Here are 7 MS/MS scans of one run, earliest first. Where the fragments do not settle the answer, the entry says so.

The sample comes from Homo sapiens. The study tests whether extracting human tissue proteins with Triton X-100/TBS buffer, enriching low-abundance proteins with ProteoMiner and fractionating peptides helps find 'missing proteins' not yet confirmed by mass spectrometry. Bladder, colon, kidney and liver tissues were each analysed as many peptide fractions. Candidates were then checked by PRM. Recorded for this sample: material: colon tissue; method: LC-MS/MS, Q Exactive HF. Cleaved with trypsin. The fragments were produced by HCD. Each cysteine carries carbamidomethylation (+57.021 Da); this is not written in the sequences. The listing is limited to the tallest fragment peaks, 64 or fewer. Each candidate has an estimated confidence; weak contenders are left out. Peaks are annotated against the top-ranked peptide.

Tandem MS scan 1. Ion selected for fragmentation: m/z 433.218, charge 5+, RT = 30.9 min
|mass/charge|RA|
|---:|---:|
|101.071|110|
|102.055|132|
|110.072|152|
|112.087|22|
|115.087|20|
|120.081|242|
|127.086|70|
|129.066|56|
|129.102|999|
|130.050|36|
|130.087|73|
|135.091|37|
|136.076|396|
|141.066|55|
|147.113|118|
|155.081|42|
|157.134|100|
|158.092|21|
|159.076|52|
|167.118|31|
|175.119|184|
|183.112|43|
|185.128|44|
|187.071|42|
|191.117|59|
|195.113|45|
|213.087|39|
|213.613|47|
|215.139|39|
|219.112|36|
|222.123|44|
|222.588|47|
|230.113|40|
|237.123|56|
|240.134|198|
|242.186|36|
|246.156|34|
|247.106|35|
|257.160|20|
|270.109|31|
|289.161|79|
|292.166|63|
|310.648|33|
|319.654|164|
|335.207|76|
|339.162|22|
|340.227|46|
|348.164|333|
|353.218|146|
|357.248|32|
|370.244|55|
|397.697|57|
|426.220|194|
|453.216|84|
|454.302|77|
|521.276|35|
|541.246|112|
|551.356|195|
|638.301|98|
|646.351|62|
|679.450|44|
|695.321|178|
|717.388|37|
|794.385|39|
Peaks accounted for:
y1 +R	175.119
y2 +N	289.161
y3 +H	426.220
y3++	213.613
y4 +D	541.246
y5 +P	638.301
y5++	319.654
y6 +G	695.321
y6++	348.164
y7 +V	794.385
y7++	397.697
y1-NH3	158.092
y5-H2O++	310.648
y6-H2O++	339.162
y8-NH3++	453.216
b2-H2O	240.134
b3-H2O	353.218
a1	102.055
int. GP-CO	127.086
int. GP	155.081
int. GE-CO	159.076
int. GE	187.071
int. PD	213.087
int. TQ	230.113
int. KI	242.186
int. GPD	270.109
int. YK	292.166
int. KIQ	370.244
Imm-Q	101.071
Imm-H	110.072
Imm-R-NH3	112.087
Imm-Y	136.076
Possible peptides:
1) EKIQGEYKYTQVGPDHNR 0.90
Calculated monoisotopic mass: 2161.0552 Da | Backbone bonds with an ion: 7 of 17 | Protein's organism: Homo sapiens | Measured neutral mass: 2161.054 Da

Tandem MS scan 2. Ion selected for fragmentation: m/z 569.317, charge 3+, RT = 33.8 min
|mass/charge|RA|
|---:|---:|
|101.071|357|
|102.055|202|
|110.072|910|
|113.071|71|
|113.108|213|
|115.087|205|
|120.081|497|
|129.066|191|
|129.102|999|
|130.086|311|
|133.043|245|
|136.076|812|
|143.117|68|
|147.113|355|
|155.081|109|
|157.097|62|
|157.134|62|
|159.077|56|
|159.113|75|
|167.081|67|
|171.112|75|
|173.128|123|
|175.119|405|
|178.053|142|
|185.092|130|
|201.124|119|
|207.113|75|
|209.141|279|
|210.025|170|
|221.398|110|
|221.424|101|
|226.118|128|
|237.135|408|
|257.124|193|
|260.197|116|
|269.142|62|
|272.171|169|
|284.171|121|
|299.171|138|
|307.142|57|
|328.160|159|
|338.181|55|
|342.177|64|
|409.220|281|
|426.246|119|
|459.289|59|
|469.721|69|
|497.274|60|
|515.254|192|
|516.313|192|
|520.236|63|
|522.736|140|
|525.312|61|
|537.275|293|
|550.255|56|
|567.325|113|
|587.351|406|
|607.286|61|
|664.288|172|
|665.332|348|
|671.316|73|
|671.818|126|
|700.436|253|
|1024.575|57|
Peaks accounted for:
y1 +K	147.113
y2 +I	260.197
y5 +GAA	459.289
y6 +G	516.313
y7 +A	587.351
y8 +L	700.436
b2 +HV	237.135
b3 +T	338.181
b4 +A	409.220
b5 +Q	537.275
b5++	269.142
b6 +Q	665.332
y1-H2O	129.102
y1-NH3	130.086
a2	209.141
int. AGGA	257.124
int. LAGG	299.171
int. AQQ	328.160
int. PSRLA	525.312
Imm-Q	101.071
Imm-H	110.072
Possible peptides:
1) HVTAQQPSRLAGGAAIK at M+1 0.35
2) HVTAQQPSR[+0.9840]LAGGAAIK 0.25
3) HVTAQQ[+0.9840]PSRLAGGAAIK 0.25
Protein's organism: Homo sapiens | Measured neutral mass: 1704.929 Da (M+1 peak)

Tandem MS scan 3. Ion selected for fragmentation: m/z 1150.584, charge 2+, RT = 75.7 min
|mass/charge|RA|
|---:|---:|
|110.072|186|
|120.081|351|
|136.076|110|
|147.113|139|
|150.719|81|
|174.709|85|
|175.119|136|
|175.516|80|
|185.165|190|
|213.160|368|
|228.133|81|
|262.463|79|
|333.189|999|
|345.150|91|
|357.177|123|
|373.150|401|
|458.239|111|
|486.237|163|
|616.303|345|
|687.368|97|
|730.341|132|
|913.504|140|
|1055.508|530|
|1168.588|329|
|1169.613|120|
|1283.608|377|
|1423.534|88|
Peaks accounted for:
y1 +R	175.119
y3 +GT	333.189
y6 +PAD	616.303
y7 +N	730.341
y10 +PVE	1055.508
y11 +L	1168.588
y12 +D	1283.608
b2 +VL	213.160
a2	185.165
int. LN	228.133
int. LNE	357.177
Imm-Y	136.076
Possible peptides:
1) VLLNEYNGIDLPVENPADGTR at M+1 0.90
Calculated monoisotopic mass: 2298.1492 Da | Backbone bonds with an ion: 8 of 20 | Protein's organism: Homo sapiens | Measured neutral mass: 2299.153 Da (M+1 peak)

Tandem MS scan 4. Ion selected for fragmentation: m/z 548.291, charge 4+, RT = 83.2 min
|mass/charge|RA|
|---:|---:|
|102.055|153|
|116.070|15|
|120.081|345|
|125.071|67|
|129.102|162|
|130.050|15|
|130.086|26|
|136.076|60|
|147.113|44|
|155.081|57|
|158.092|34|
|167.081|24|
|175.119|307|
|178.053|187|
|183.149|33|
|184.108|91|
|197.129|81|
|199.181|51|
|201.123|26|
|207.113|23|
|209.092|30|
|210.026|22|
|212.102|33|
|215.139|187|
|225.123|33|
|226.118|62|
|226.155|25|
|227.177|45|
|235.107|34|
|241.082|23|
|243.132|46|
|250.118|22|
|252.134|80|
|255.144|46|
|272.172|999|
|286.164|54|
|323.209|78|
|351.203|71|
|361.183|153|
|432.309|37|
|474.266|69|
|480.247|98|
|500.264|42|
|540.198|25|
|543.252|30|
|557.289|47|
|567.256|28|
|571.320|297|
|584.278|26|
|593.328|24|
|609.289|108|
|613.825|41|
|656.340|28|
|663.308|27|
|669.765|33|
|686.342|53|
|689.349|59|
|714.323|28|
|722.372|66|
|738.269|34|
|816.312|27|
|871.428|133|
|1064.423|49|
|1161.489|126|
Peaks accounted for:
y1 +R	175.119
y3 +AD	361.183
y4 +L	474.266
y5 +P	571.320
y5++	286.164
y6 +D	686.342
y8 +GQ	871.428
y9++ +K	500.264
y10++ +N	557.289
y11++ +L	613.825
b2 +EL	243.132
b6	593.328
b7 +E	722.372
y1-NH3	158.092
b2-H2O	225.123
a1	102.055
a2	215.139
int. PPG	252.134
int. PPGV	351.203
int. PPGVE	480.247
int. PPGVEE	609.289
Possible peptides:
1) ELPPGVEELLNKGQDPLADR 0.99
Calculated monoisotopic mass: 2189.1328 Da | Backbone bonds with an ion: 12 of 19 | Protein's organism: Homo sapiens | Measured neutral mass: 2189.135 Da

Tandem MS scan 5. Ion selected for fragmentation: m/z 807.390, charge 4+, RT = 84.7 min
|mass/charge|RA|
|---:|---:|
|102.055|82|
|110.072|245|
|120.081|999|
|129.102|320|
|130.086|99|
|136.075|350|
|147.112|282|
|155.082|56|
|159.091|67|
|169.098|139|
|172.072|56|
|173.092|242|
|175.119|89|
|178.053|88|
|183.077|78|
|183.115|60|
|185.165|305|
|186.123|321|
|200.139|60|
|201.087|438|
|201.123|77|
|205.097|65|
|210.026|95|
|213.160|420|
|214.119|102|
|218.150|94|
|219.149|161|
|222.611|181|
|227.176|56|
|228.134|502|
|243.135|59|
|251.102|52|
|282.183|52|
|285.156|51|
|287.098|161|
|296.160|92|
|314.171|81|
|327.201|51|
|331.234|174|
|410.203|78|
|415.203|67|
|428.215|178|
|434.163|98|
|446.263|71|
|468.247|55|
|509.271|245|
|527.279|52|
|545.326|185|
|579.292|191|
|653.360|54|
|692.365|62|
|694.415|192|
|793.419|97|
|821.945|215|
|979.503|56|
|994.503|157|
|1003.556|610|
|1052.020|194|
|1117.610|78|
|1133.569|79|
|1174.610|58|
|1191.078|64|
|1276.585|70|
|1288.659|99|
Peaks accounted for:
y1 +K	147.112
y2 +A	218.150
y3 +L	331.234
y4 +D	446.263
y5 +V	545.326
y15++	821.945
y18++ +TED	994.503
y19++ +D	1052.020
y20++ +Y	1133.569
y21++ +D	1191.078
y23++ +GN	1276.585
b2 +EA	201.087
b3 +L	314.171
b4 +N	428.215
b5 +V	527.279
y1-H2O	129.102
y1-NH3	130.086
y2-H2O	200.139
y2-NH3	201.123
b2-H2O	183.077
b3-H2O	296.160
b4-H2O	410.203
b5-H2O	509.271
a1	102.055
a2	173.092
int. GN	172.072
int. NV-CO	186.123
int. FG	205.097
int. NV	214.119
int. LN	228.134
int. GND	287.098
int. LNV	327.201
Imm-H	110.072
Imm-F	120.081
Imm-Y	136.075
Possible peptides:
1) EALNVFGNDYDTEDGTGVRDYIHVVDLAK at M+1 0.90
Calculated monoisotopic mass: 3224.5262 Da | Backbone bonds with an ion: 15 of 28 | Protein's organism: Homo sapiens | Measured neutral mass: 3225.531 Da (M+1 peak)

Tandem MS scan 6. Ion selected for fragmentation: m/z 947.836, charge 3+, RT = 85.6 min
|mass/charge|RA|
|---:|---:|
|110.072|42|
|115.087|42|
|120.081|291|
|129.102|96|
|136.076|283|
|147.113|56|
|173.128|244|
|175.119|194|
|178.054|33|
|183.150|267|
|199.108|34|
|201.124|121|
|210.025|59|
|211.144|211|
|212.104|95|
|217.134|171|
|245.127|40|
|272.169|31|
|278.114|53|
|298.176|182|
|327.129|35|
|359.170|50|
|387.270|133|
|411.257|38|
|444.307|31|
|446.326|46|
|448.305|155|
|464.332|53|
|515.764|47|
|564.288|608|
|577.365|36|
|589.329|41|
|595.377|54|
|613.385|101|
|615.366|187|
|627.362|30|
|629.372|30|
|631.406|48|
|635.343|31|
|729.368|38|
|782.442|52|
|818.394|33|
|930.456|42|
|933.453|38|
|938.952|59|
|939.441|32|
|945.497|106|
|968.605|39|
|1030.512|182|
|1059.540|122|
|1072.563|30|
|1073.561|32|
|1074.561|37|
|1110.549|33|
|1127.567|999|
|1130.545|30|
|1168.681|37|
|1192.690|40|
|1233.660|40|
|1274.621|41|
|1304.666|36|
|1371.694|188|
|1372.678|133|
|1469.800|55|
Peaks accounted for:
y1 +R	175.119
y3 +VI	387.270
y5 +SD	589.329
y8 +TNE	933.453
y9 +P	1030.512
y9++	515.764
y10 +P	1127.567
y10++	564.288
y11 +F	1274.621
y12 +P	1371.694
b2 +SL	201.124
b3 +P	298.176
b4 +L	411.257
b11	1192.690
b13 +YN	1469.800
y10-NH3	1110.549
b17-H2O++	945.497
a2	173.128
int. LP-CO	183.150
int. PT	199.108
int. LP	211.144
int. PN	212.104
int. PF-CO	217.134
int. PF	245.127
int. YN	278.114
int. PND	327.129
int. NPF	359.170
Imm-F	120.081
Imm-Y	136.076
Possible peptides:
1) SLPLPNDKTLLYNPFPPTNESDVIR at M+1 0.90
Calculated monoisotopic mass: 2839.4756 Da | Backbone bonds with an ion: 12 of 24 | Protein's organism: Homo sapiens | Measured neutral mass: 2840.486 Da (M+1 peak)

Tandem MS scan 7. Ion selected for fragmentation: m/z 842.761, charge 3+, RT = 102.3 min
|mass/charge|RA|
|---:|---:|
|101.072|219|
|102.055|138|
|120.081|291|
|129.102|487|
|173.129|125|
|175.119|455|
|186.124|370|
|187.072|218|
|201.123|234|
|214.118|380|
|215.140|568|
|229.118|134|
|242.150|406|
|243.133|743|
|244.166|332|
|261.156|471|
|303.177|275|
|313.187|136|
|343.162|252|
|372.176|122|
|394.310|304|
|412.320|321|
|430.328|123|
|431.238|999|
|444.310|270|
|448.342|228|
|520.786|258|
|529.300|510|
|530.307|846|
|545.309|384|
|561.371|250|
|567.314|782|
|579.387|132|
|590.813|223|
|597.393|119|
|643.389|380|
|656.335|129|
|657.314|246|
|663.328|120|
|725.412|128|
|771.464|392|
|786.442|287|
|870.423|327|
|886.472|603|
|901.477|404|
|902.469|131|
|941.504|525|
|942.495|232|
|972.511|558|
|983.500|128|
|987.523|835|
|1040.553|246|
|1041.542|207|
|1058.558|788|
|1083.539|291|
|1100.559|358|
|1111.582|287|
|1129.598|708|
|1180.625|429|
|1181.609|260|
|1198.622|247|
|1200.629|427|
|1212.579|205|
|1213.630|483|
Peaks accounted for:
y1 +R	175.119
y2 +Q	303.177
y3 +Q	431.238
y4 +V	530.307
y5 +L	643.389
y7 +DQ	886.472
y8 +T	987.523
y9 +A	1058.558
y10 +A	1129.598
y11 +A	1200.629
b2 +LE	243.133
b3 +E	372.176
b6 +GEV	657.314
b8 +NV	870.423
b9 +L	983.500
y9-H2O	1040.553
y9-NH3	1041.542
y9-H2O++	520.786
y10-H2O	1111.582
a2	215.140
int. VN-CO	186.124
int. EG	187.072
int. EV-CO	201.123
int. VN	214.118
int. EV	229.118
int. QL	242.150
int. VNV	313.187
int. EVN	343.162
Imm-Q	101.072
Imm-E	102.055
Possible peptides:
1) LEEGEVNVLDN[+0.9840]LAAATDQLVQQR 0.65
2) LEEGEVNVLDNLAAATDQLVQQR at M+1 0.30
The extra dalton could be deamidation or an isotope peak.
Protein's organism: Homo sapiens | Measured neutral mass: 2525.261 Da